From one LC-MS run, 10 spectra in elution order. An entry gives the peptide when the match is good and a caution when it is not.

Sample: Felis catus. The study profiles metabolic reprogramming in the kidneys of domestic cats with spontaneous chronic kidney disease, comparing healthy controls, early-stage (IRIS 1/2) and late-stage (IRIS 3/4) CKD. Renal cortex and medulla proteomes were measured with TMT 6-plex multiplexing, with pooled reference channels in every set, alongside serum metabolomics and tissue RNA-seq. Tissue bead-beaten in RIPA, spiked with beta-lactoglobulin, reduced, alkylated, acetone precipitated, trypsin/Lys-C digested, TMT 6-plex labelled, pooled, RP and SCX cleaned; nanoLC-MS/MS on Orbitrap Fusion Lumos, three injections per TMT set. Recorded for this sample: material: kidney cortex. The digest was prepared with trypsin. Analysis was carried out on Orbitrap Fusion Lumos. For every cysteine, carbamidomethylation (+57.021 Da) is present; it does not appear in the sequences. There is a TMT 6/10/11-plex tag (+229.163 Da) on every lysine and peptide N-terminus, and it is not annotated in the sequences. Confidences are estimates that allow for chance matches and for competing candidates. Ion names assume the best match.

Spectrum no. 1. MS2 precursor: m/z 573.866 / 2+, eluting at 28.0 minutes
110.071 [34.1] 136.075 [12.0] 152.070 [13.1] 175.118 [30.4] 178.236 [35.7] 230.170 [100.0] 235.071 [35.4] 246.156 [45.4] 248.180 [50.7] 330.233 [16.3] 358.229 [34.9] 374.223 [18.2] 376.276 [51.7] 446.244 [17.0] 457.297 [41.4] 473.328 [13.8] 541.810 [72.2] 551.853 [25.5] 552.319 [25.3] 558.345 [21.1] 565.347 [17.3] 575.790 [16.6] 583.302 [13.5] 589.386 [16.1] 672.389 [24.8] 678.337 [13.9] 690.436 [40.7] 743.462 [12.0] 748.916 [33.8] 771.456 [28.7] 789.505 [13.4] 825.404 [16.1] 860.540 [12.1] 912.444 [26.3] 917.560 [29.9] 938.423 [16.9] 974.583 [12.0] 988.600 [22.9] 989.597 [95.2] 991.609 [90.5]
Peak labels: 376.276 = y1, 589.386 = y3, 690.436 = y4, 789.505 = y5, 860.540 = y6, 358.229 = b2, 457.297 = b3, 558.345 = b4, 672.389 = b5, 771.456 = b6, 330.233 = a2, 743.462 = a6, 565.347 = p-NH3^2, 230.170 = tag ion
Sequence: GAVTNVK [0.99]

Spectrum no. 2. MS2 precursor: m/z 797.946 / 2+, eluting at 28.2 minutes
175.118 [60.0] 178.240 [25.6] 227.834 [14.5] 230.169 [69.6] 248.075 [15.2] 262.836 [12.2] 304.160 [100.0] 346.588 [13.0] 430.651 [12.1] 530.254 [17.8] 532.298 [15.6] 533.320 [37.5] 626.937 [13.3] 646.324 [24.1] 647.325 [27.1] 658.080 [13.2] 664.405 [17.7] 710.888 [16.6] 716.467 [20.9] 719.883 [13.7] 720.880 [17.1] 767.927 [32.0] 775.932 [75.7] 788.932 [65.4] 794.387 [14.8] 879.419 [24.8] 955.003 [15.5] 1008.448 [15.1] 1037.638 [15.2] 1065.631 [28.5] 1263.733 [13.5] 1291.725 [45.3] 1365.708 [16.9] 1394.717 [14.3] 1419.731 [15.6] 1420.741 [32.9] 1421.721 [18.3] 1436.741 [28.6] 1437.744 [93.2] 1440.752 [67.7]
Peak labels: 175.118 = y1, 304.160 = y2, 530.254 = y4, 879.419 = y7, 716.467 = b2, 1065.631 = b5, 533.320 = b5^2, 1291.725 = b7, 710.888 = b8^2, 1037.638 = a5, 1263.733 = a7, 788.932 = p-H2O^2, 230.169 = tag ion
Sequence: KETFTPEER [0.99]

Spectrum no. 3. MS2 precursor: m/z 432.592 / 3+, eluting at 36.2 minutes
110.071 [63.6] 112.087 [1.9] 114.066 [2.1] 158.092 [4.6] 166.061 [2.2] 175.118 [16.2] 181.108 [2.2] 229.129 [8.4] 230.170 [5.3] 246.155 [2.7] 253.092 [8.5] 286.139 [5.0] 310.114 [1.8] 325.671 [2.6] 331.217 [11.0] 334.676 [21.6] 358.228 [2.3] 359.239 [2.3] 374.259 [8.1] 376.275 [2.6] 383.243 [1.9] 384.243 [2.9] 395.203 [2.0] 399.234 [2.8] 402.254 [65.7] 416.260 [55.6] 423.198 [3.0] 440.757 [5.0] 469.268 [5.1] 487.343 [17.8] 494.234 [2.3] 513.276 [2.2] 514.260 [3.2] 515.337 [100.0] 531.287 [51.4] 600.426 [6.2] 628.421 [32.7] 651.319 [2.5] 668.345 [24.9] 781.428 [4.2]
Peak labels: 175.118 = y1, 246.155 = y2, 359.239 = y3, 416.260 = y4, 531.287 = y5, 668.345 = y6, 334.676 = y6^2, 781.428 = y7, 331.217 = b1, 402.254 = b2, 515.337 = b3, 628.421 = b4, 383.243 = b5^2, 440.757 = b6^2, 469.268 = b7^2, 158.092 = y1-NH3, 229.129 = y2-NH3, 399.234 = y4-NH3, 513.276 = y5-H2O, 514.260 = y5-NH3, 651.319 = y6-NH3, 325.671 = y6-H2O^2, 384.243 = b2-H2O, 374.259 = a2, 487.343 = a3, 600.426 = a4, 253.092 = internal HD, 286.139 = internal DGL, 310.114 = internal HDG, 423.198 = internal IHDG, 110.071 = imm H, 112.087 = imm R-NH3, 230.170 = tag ion
Sequence: TALIHDGLAR [0.99]

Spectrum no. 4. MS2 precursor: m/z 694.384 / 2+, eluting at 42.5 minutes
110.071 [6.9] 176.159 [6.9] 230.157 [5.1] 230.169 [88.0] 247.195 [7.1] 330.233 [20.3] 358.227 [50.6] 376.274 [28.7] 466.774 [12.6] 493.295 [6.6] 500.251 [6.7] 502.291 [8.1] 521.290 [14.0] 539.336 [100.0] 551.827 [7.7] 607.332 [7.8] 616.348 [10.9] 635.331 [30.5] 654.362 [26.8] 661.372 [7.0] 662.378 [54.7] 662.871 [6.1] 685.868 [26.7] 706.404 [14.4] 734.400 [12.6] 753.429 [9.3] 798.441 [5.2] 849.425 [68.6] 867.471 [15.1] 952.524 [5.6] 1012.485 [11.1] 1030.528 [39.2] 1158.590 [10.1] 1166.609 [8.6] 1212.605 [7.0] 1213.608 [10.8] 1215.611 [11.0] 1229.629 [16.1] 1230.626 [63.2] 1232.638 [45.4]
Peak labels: 376.274 = y1, 539.336 = y2, 654.362 = y3, 753.429 = y4, 867.471 = y5, 1030.528 = y6, 358.227 = b1, 521.290 = b2, 635.331 = b3, 734.400 = b4, 849.425 = b5, 1012.485 = b6, 330.233 = a1, 493.295 = a2, 607.332 = a3, 706.404 = a4, 685.868 = p-NH3^2, 230.169 = tag ion
Sequence: QYNVDYK [0.99]

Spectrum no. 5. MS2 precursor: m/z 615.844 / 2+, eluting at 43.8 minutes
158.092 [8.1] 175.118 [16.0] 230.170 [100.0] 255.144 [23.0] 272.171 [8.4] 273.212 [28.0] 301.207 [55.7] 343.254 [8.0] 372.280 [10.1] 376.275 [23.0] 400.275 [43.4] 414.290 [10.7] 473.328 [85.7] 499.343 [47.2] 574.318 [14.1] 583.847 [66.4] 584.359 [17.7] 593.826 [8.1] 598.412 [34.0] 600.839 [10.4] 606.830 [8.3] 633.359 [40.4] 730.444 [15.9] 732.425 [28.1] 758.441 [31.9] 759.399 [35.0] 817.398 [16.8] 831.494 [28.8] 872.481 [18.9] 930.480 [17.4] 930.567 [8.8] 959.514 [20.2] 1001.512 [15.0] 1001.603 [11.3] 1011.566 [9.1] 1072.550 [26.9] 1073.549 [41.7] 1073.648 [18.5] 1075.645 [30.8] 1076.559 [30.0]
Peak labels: 175.118 = y1, 272.171 = y2, 817.398 = y7, 930.480 = y8, 301.207 = b1, 414.290 = b2, 574.318 = b3, 759.399 = b5, 872.481 = b6, 959.514 = b7, 158.092 = y1-NH3, 255.144 = y2-NH3, 273.212 = a1, 230.170 = tag ion
Sequence: ALCANLSPR [0.99]

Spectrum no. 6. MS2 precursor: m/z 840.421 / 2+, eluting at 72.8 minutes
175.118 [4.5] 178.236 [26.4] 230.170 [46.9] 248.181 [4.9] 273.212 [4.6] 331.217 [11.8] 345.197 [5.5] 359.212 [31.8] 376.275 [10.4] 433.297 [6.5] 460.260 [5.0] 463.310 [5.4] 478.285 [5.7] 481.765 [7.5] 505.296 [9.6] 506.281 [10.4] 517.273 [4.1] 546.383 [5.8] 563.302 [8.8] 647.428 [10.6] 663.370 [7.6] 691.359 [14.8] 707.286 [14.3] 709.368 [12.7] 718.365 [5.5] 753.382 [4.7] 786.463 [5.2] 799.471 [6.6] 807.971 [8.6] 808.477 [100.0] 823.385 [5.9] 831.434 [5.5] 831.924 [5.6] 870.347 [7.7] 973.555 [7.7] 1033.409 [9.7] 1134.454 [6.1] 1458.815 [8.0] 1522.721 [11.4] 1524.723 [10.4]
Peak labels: 376.275 = y1, 433.297 = y2, 546.383 = y3, 647.428 = y4, 973.555 = y6, 345.197 = b1, 707.286 = b4, 870.347 = b5, 1033.409 = b6, 1134.454 = b7, 230.170 = tag ion
Sequence: DCSDYYTIGK [0.99]

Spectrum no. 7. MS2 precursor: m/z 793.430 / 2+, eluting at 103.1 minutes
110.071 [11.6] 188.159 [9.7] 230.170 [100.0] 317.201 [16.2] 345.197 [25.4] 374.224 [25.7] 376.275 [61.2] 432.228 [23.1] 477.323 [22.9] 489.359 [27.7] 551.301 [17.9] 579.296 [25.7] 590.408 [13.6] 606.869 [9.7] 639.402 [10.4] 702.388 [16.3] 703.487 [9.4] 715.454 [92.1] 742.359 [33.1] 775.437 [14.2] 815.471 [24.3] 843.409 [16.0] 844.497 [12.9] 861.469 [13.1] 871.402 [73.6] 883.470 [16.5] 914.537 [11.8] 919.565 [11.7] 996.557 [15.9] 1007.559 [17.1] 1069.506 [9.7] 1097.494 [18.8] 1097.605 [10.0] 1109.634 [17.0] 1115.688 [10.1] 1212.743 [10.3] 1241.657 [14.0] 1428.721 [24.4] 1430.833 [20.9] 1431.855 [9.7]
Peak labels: 376.275 = y1, 489.359 = y2, 715.454 = y4, 844.497 = y5, 1007.559 = y6, 1241.657 = y8, 345.197 = b1, 432.228 = b2, 579.296 = b3, 742.359 = b4, 871.402 = b5, 1097.494 = b7, 317.201 = a1, 551.301 = a3, 843.409 = a5, 1069.506 = a7, 230.170 = tag ion
Sequence: DSFYEPELK [0.99]

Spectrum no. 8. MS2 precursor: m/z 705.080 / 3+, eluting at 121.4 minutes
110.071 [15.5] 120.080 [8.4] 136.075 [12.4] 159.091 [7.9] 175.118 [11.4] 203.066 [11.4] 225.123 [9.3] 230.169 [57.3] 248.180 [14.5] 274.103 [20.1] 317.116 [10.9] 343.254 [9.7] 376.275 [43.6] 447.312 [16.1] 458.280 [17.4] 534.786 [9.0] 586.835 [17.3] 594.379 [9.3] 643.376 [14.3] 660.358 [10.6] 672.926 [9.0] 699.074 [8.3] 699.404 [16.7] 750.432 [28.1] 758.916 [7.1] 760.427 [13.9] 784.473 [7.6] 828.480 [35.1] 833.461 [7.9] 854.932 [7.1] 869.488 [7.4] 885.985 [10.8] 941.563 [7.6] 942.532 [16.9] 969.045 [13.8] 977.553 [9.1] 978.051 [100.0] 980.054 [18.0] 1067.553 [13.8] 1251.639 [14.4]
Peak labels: 376.275 = y1, 447.312 = y2, 594.379 = y3, 828.480 = y5, 941.563 = y6, 885.985 = y11^2, 343.254 = b1, 458.280 = b2, 586.835 = b6^2, 643.376 = b7^2, 760.427 = b9^2, 699.074 = p-H2O^3, 699.404 = p-NH3^3, 120.080 = imm F, 230.169 = tag ion
Sequence: LDNNKELSFFAK [0.99]

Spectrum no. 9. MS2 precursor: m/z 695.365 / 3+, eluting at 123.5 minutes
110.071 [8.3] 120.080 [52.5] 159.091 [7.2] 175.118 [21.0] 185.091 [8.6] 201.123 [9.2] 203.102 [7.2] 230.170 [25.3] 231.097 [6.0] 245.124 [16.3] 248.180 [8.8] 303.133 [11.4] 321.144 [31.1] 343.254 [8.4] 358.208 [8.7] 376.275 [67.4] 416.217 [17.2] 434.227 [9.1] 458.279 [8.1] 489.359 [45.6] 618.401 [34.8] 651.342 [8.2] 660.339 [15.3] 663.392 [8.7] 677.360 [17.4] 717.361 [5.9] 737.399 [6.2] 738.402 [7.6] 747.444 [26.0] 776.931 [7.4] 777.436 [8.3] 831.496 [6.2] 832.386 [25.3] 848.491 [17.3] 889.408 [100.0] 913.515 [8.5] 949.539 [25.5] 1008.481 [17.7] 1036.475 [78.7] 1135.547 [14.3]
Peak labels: 376.275 = y1, 489.359 = y2, 618.401 = y3, 747.444 = y4, 848.491 = y5, 949.539 = y6, 343.254 = b1, 458.279 = b2, 660.339 = b4, 717.361 = b5, 832.386 = b6, 889.408 = b7, 1036.475 = b8, 1135.547 = b9, 1008.481 = a8, 185.091 = internal TT-H2O, 201.123 = internal VT, 203.102 = internal TT, 231.097 = internal TE, 120.080 = imm F, 230.170 = tag ion
Sequence: IDSDGDGFVTTEELK [0.99]

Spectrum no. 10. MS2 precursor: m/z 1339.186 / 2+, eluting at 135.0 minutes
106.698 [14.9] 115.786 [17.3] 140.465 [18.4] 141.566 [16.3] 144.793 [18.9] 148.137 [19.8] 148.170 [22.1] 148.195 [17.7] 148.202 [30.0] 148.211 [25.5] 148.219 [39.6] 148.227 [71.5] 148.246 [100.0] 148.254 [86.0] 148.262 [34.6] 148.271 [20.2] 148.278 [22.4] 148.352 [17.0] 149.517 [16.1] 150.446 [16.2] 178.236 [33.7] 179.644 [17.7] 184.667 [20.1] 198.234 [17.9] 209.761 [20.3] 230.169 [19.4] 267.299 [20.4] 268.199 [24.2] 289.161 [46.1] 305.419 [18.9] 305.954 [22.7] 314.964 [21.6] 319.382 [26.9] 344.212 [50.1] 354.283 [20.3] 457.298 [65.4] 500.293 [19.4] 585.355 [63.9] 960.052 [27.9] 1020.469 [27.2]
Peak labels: 289.161 = y3, 1020.469 = y10, 344.212 = b1, 457.298 = b2, 585.355 = b3, 230.169 = tag ion
Sequence: NLQPDTPYTVTVVPVYAEGDGGR [0.60]